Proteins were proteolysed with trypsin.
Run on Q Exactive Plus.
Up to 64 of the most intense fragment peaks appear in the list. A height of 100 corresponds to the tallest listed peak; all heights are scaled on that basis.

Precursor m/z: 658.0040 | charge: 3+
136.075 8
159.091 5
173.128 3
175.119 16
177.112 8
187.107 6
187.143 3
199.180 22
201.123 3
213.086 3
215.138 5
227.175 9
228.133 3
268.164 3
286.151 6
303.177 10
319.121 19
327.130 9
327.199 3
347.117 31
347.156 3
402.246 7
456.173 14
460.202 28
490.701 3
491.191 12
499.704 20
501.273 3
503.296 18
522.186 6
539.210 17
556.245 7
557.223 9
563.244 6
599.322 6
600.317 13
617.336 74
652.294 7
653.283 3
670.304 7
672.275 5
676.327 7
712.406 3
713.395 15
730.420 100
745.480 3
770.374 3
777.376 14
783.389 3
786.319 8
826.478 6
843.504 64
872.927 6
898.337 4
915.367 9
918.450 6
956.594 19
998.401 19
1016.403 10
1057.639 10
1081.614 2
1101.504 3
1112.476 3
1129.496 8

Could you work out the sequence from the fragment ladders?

Charge 3+ and m/z 658.0040 put the neutral mass of the precursor at 1970.990 Da.

Series: y; read from: C-terminus; start: water plus a proton (19.018):
y1 175.119: +156.101 = R
y2 303.177: +128.058 = Q
y3 402.246: +99.069 = V
y4 503.296: +101.050 = T
y5 617.336: +114.040 = N
y6 730.420: +113.084 = L/I
y7 843.504: +113.084 = L/I
y8 956.594: +113.090 = L/I
y9 1057.639: +101.045 = T
Intact peptide (MH+) less the final y ion: 914.36 = a gap, left open

b-ion ladder, read starting at the N-terminus, from a single proton (1.007):
b2 347.117: +346.110 = perhaps C(+57.02) + W (order unknown)
b3 460.202: +113.085 = L/I
b5 672.275: +212.073 = perhaps D + P (order unknown)
b6 786.319: +114.044 = N
b7 915.367: +129.048 = E
b8 1016.403: +101.036 = T
b9 1129.496: +113.093 = L/I

The steps fix (346.110 Da)L(212.073 Da)NETLLLNTVQR, where a mass stands for residues that they leave open. Read L as L or I.

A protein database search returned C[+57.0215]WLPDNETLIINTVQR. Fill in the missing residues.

C[+57.0215]W weighs 346.110, for the gap of 346.110.
PD weighs 212.080, for the gap of 212.073.
The peptide's calculated mass is 1970.988 Da.

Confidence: 0.99
Marked peaks: 175.119 (y1), 303.177 (y2), 402.246 (y3), 503.296 (y4), 617.336 (y5), 730.420 (y6), 843.504 (y7), 956.594 (y8), 1057.639 (y9), 347.117 (b2), 460.202 (b3), 672.275 (b5), 786.319 (b6), 915.367 (b7), 1016.403 (b8), 1129.496 (b9), 286.151 (y2-NH3), 599.322 (y5-H2O), 712.406 (y6-H2O), 713.395 (y6-NH3), 826.478 (y7-NH3), 898.337 (b7-NH3), 998.401 (b8-H2O), 1112.476 (b9-NH3), 319.121 (a2), 1101.504 (a9), 173.128 (internal TV-CO), 187.143 (internal TL-CO), 199.180 (internal LI-CO), 201.123 (internal TV), 213.086 (internal PD), 215.138 (internal TL), 227.175 (internal LI), 228.133 (internal IN), 327.130 (internal PDN), 456.173 (internal PDNE), 557.223 (internal PDNET), 670.304 (internal PDNETL), 159.091 (imm W)